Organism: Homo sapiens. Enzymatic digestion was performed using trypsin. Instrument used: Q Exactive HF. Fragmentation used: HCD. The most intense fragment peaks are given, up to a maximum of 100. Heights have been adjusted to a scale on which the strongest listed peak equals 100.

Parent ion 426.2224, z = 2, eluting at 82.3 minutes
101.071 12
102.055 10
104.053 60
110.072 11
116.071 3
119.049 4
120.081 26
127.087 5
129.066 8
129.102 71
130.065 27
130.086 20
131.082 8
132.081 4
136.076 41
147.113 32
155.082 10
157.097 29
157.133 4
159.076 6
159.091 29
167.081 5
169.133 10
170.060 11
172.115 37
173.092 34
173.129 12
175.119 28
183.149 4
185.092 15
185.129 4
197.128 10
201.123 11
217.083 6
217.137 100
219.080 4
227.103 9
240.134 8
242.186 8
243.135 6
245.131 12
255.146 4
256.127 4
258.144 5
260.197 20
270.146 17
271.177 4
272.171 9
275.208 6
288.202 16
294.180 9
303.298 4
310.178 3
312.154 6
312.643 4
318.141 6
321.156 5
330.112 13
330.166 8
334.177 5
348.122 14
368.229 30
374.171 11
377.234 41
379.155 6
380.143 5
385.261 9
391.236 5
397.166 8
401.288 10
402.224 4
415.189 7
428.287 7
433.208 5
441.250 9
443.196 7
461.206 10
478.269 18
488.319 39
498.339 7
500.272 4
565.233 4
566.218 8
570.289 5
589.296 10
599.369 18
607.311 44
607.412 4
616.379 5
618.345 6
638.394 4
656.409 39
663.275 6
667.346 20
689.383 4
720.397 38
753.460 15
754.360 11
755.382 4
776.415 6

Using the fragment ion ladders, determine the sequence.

For the precursor at m/z 426.2224 in charge state 2+, the neutral mass is 850.430 Da.

y series (read from the C-terminus; start 19.018, water plus a proton):
y1 147.113: +128.095 = K
y2 260.197: +113.084 = L/I
y4 478.269: +218.072 = a gap that fits A + M(+15.99), or M + S (order open)
y5 607.311: +129.042 = E
y6 720.397: +113.086 = L/I
Between the last y ion and the whole peptide (MH+): 131.04 = M

Stepping through the b ions from the N-terminus, beginning from a proton (1.007):
b2 245.131: +244.124 = a gap that fits F + P, or L/I + M (order open)
b3 374.171: +129.040 = E

Reading, N- to C-terminus: MLE(218.072 Da)LK (unresolved stretches are given as masses). L stands for leucine or isoleucine, which have the same mass.

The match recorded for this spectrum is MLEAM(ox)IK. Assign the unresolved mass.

Gap 218.072 -> AM(ox) (218.073)
Calculated mass 850.429 Da; observed 850.430 Da.

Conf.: 0.99
Fragment assignments:
  102.06 imm. E
  104.05 imm. M
  129.10 y1-18
  130.09 y1-17
  147.11 y1
  217.14 a2
  242.19 y2-18
  245.13 b2
  260.20 y2
  330.11 internal-EAM(ox)-18
  348.12 internal-EAM(ox)
  374.17 b3
  461.21 internal-LEAM(ox)
  478.27 y4
  589.30 y5-18
  607.31 y5
  720.40 y6